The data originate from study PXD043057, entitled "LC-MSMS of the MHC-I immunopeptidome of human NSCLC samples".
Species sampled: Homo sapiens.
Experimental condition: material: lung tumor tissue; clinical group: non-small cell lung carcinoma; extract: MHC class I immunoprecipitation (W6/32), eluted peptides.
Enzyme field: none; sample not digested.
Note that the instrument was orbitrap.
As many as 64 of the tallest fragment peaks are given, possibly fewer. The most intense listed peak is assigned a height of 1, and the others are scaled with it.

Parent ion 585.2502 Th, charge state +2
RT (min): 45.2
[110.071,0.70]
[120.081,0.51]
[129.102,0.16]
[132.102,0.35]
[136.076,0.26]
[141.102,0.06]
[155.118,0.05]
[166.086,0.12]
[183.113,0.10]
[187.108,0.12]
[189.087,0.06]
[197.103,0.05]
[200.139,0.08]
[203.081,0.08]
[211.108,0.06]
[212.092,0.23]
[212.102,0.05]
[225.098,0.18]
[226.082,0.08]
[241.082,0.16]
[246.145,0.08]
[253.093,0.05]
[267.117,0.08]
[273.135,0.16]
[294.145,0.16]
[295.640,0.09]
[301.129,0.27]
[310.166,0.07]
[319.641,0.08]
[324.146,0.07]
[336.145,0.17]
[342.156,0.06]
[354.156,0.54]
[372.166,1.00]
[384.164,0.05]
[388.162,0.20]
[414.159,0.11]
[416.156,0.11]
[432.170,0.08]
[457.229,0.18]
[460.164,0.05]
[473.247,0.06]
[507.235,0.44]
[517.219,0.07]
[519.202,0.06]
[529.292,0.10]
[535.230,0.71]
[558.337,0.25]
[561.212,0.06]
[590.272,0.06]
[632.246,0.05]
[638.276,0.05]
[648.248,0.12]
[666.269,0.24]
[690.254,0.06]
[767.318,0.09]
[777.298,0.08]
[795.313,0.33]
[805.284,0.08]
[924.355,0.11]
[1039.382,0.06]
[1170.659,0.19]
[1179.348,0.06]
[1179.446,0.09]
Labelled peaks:
- y1 +L, 132.102
- y2 +N, 246.145
- b3 +FSH, 372.166
- b4 +Y, 535.230
- b5 +M, 666.269
- b6 +E, 795.313
- b7 +E, 924.355
- b3-H2O, 354.156
- b4-H2O, 517.219
- b6-H2O, 777.298
- a4, 507.235
- a5, 638.276
- a6, 767.318
- SH-CO internal, 197.103
- SH internal, 225.098
- HY-CO internal, 273.135
- HY internal, 301.129
- SHY internal, 388.162
- HYM internal, 432.170
- SHYM internal, 519.202
- HYME internal, 561.212
- immonium H, 110.071
- immonium F, 120.081
- immonium Y, 136.076
Leading candidate: FSHYMEENL - confident, 99%
Mods: none
Error: -0.1 ppm
Matched intensity: 63%
Cleavages seen: 6 of 8
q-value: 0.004
Measured neutral mass: 1168.486 Da
Order not fixed by the main ion series: F1-H3